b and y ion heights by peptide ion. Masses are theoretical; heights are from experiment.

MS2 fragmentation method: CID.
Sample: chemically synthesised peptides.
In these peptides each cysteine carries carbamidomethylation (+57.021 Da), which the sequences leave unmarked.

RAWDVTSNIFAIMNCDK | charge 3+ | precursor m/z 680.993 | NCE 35
- mz: 207.616, int: 1 (b3^2)
- mz: 228.146, int: 4 (b2)
- mz: 262.140, int: 5 (y2)
- mz: 265.130, int: 1 (b4^2)
- mz: 268.610, int: 1 (y4^2)
- mz: 334.131, int: 1 (y5^2)
- mz: 365.188, int: 5 (b6^2)
- mz: 414.225, int: 2 (b3)
- mz: 422.170, int: 13 (y3)
- mz: 426.191, int: 8 (y7^2)
- mz: 465.725, int: 11 (b8^2)
- mz: 499.725, int: 16 (y8^2)
- mz: 522.267, int: 54 (b9^2)
- mz: 529.252, int: 7 (b4)
- mz: 536.213, int: 41 (y4)
- mz: 556.267, int: 15 (y9^2)
- mz: 595.801, int: 19 (b10^2)
- mz: 613.289, int: 20 (y10^2)
- mz: 628.320, int: 24 (b5)
- mz: 631.320, int: 100 (b11^2)
- mz: 667.254, int: 59 (y5)
- mz: 687.862, int: 28 (b12^2)
- mz: 707.329, int: 12 (y12^2)
- mz: 729.368, int: 11 (b6)
- mz: 753.382, int: 32 (b13^2)
- mz: 756.863, int: 11 (y13^2)
- mz: 780.338, int: 34 (y6)
- mz: 810.404, int: 22 (b14^2)
- mz: 814.376, int: 16 (y14^2)
- mz: 816.400, int: 11 (b7)
- mz: 851.375, int: 34 (y7)
- mz: 890.419, int: 17 (b15^2)
- mz: 930.443, int: 18 (b8)
- mz: 942.935, int: 13 (y16^2)
- mz: 947.932, int: 17 (b16^2)
- mz: 998.443, int: 31 (y8)
- mz: 1043.527, int: 23 (b9)
- mz: 1111.527, int: 4 (y9)
- mz: 1190.595, int: 2 (b10)
- mz: 1225.570, int: 1 (y10)
- mz: 1261.632, int: 4 (b11)
- mz: 1312.602, int: 1 (y11)

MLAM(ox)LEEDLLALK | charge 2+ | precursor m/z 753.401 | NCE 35
- mz: 245.132, int: 8 (b2)
- mz: 260.197, int: 10 (y2)
- mz: 316.169, int: 15 (b3)
- mz: 331.234, int: 29 (y3)
- mz: 401.239, int: 1 (y7^2)
- mz: 444.318, int: 22 (y4)
- mz: 463.204, int: 19 (b4)
- mz: 522.303, int: 1 (y9^2)
- mz: 557.402, int: 13 (y5)
- mz: 576.288, int: 22 (b5)
- mz: 595.820, int: 10 (y10^2)
- mz: 631.339, int: 68 (y11^2)
- mz: 672.429, int: 20 (y6)
- mz: 687.881, int: 10 (y12^2)
- mz: 705.331, int: 19 (b6)
- mz: 801.472, int: 53 (y7)
- mz: 834.374, int: 8 (b7)
- mz: 930.514, int: 100 (y8)
- mz: 949.401, int: 9 (b8)
- mz: 1043.598, int: 83 (y9)
- mz: 1062.485, int: 17 (b9)
- mz: 1175.569, int: 31 (b10)
- mz: 1190.634, int: 33 (y10)
- mz: 1246.606, int: 24 (b11)
- mz: 1261.671, int: 46 (y11)
- mz: 1359.690, int: 18 (b12)
- mz: 1374.755, int: 2 (y12)

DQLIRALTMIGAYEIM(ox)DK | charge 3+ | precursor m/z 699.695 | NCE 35
- mz: 205.091, int: 1 (y3^2)
- mz: 244.093, int: 3 (b2)
- mz: 262.140, int: 7 (y2)
- mz: 326.155, int: 1 (y5^2)
- mz: 349.203, int: 1 (b6^2)
- mz: 357.177, int: 3 (b3)
- mz: 405.745, int: 1 (b7^2)
- mz: 407.686, int: 6 (y6^2)
- mz: 409.175, int: 19 (y3)
- mz: 443.205, int: 4 (y7^2)
- mz: 456.269, int: 10 (b8^2)
- mz: 470.261, int: 5 (b4)
- mz: 471.715, int: 8 (y8^2)
- mz: 521.789, int: 30 (b9^2)
- mz: 522.259, int: 45 (y4)
- mz: 528.258, int: 14 (y9^2)
- mz: 578.331, int: 52 (b10^2)
- mz: 606.842, int: 42 (b11^2)
- mz: 626.362, int: 7 (b5)
- mz: 642.361, int: 53 (b12^2)
- mz: 644.302, int: 11 (y11^2)
- mz: 651.302, int: 35 (y5)
- mz: 723.892, int: 19 (b13^2)
- mz: 736.362, int: 3 (y13^2)
- mz: 788.414, int: 28 (b14^2)
- mz: 810.483, int: 17 (b7)
- mz: 814.365, int: 58 (y6)
- mz: 814.413, int: 58 (y14^2)
- mz: 844.956, int: 22 (b15^2)
- mz: 870.955, int: 5 (y15^2)
- mz: 885.402, int: 33 (y7)
- mz: 911.531, int: 13 (b8)
- mz: 918.473, int: 21 (b16^2)
- mz: 927.497, int: 18 (y16^2)
- mz: 942.424, int: 100 (y8)
- mz: 975.987, int: 5 (b17^2)
- mz: 991.526, int: 1 (y17^2)
- mz: 1042.571, int: 31 (b9)
- mz: 1055.508, int: 9 (y9)
- mz: 1155.655, int: 10 (b10)
- mz: 1186.548, int: 2 (y10)
- mz: 1212.677, int: 2 (b11)
- mz: 1283.714, int: 3 (b12)
- mz: 1287.596, int: 3 (y11)
- mz: 1446.777, int: 1 (b13)
- mz: 1471.717, int: 1 (y13)
- mz: 1575.820, int: 1 (b14)

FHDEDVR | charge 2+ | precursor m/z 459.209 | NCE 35
- mz: 175.119, int: 3 (y1)
- mz: 265.106, int: 1 (b4^2)
- mz: 274.187, int: 100 (y2)
- mz: 285.135, int: 51 (b2)
- mz: 317.146, int: 1 (y5^2)
- mz: 372.153, int: 1 (b6^2)
- mz: 385.675, int: 19 (y6^2)
- mz: 389.214, int: 1 (y3)
- mz: 400.162, int: 6 (b3)
- mz: 518.257, int: 6 (y4)
- mz: 529.204, int: 2 (b4)
- mz: 633.284, int: 59 (y5)
- mz: 644.231, int: 85 (b5)
- mz: 743.299, int: 1 (b6)
- mz: 770.343, int: 1 (y6)

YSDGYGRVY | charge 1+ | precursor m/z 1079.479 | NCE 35
- mz: 423.151, int: 1 (b4)
- mz: 437.251, int: 1 (y3)
- mz: 494.272, int: 1 (y4)
- mz: 586.214, int: 1 (b5)
- mz: 643.236, int: 1 (b6)
- mz: 657.336, int: 1 (y5)
- mz: 714.357, int: 100 (y6)
- mz: 799.337, int: 15 (b7)
- mz: 829.384, int: 4 (y7)
- mz: 898.405, int: 7 (b8)
- mz: 916.416, int: 9 (y8)

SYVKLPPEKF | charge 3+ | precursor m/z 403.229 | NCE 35
- mz: 166.086, int: 5 (y1)
- mz: 212.116, int: 1 (y3^2)
- mz: 251.103, int: 11 (b2)
- mz: 260.642, int: 1 (y4^2)
- mz: 294.181, int: 1 (y2)
- mz: 296.179, int: 1 (b5^2)
- mz: 309.168, int: 5 (y5^2)
- mz: 344.705, int: 4 (b6^2)
- mz: 350.171, int: 1 (b3)
- mz: 365.710, int: 1 (y6^2)
- mz: 423.224, int: 1 (y3)
- mz: 429.758, int: 4 (y7^2)
- mz: 478.266, int: 1 (b4)
- mz: 479.292, int: 100 (y8^2)
- mz: 520.277, int: 10 (y4)
- mz: 521.800, int: 6 (b9^2)
- mz: 560.824, int: 3 (y9^2)
- mz: 591.350, int: 3 (b5)
- mz: 617.329, int: 2 (y5)
- mz: 688.403, int: 1 (b6)
- mz: 730.413, int: 1 (y6)
- mz: 914.498, int: 1 (b8)

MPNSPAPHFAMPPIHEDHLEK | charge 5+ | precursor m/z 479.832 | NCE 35
- mz: 147.113, int: 1 (y1)
- mz: 176.104, int: 1 (y4^3)
- mz: 195.123, int: 1 (y3^2)
- mz: 214.447, int: 1 (y5^3)
- mz: 229.101, int: 2 (b2)
- mz: 257.461, int: 1 (y6^3)
- mz: 263.653, int: 1 (y4^2)
- mz: 276.155, int: 1 (y2)
- mz: 303.147, int: 2 (y7^3)
- mz: 321.166, int: 2 (y5^2)
- mz: 343.143, int: 1 (b3)
- mz: 373.193, int: 1 (y9^3)
- mz: 385.688, int: 1 (y6^2)
- mz: 389.239, int: 2 (y3)
- mz: 405.544, int: 5 (y10^3)
- mz: 416.692, int: 4 (b8^2)
- mz: 430.175, int: 2 (b4)
- mz: 449.224, int: 2 (y11^3)
- mz: 454.217, int: 65 (y7^2)
- mz: 472.903, int: 5 (y12^3)
- mz: 490.226, int: 1 (b9^2)
- mz: 510.759, int: 3 (y8^2)
- mz: 521.926, int: 2 (y13^3)
- mz: 525.745, int: 10 (b10^2)
- mz: 526.298, int: 8 (y4)
- mz: 527.228, int: 3 (b5)
- mz: 542.595, int: 3 (b15^3)
- mz: 559.285, int: 8 (y9^2)
- mz: 567.612, int: 100 (y14^3)
- mz: 585.610, int: 2 (b16^3)
- mz: 591.265, int: 12 (b11^2)
- mz: 598.265, int: 3 (b6)
- mz: 599.963, int: 11 (y15^3)
- mz: 607.812, int: 9 (y10^2)
- mz: 623.642, int: 2 (y16^3)
- mz: 639.792, int: 1 (b12^2)
- mz: 641.325, int: 2 (y5)
- mz: 655.993, int: 12 (y17^3)
- mz: 669.638, int: 3 (b18^3)
- mz: 673.332, int: 4 (y11^2)
- mz: 685.004, int: 7 (y18^3)
- mz: 695.318, int: 1 (b7)
- mz: 707.333, int: 1 (b19^3)
- mz: 708.851, int: 2 (y12^2)
- mz: 723.018, int: 1 (y19^3)
- mz: 750.347, int: 1 (b20^3)
- mz: 755.369, int: 1 (y20^3)
- mz: 770.368, int: 2 (y6)
- mz: 782.385, int: 3 (y13^2)
- mz: 813.389, int: 1 (b15^2)
- mz: 832.377, int: 1 (b8)
- mz: 850.914, int: 1 (y14^2)
- mz: 899.441, int: 1 (y15^2)
- mz: 907.427, int: 1 (y7)
- mz: 934.959, int: 1 (y16^2)
- mz: 935.424, int: 1 (b17^2)
- mz: 979.445, int: 1 (b9)
- mz: 1003.954, int: 1 (b18^2)
- mz: 1020.511, int: 1 (y8)
- mz: 1050.483, int: 1 (b10)
- mz: 1117.564, int: 1 (y9)
- mz: 1181.523, int: 1 (b11)
- mz: 1214.616, int: 1 (y10)

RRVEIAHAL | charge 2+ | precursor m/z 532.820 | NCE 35
- mz: 203.139, int: 1 (y2)
- mz: 206.121, int: 1 (y4^2)
- mz: 271.164, int: 4 (b4^2)
- mz: 313.210, int: 3 (b2)
- mz: 327.706, int: 2 (b5^2)
- mz: 340.198, int: 7 (y3)
- mz: 363.224, int: 3 (b6^2)
- mz: 411.235, int: 8 (y4)
- mz: 412.278, int: 6 (b3)
- mz: 431.754, int: 65 (b7^2)
- mz: 454.769, int: 4 (y8^2)
- mz: 467.272, int: 79 (b8^2)
- mz: 524.319, int: 100 (y5)
- mz: 541.320, int: 4 (b4)
- mz: 653.362, int: 2 (y6)
- mz: 654.405, int: 4 (b5)
- mz: 725.442, int: 8 (b6)
- mz: 752.430, int: 2 (y7)
- mz: 862.501, int: 2 (b7)
- mz: 908.531, int: 2 (y8)
- mz: 933.538, int: 1 (b8)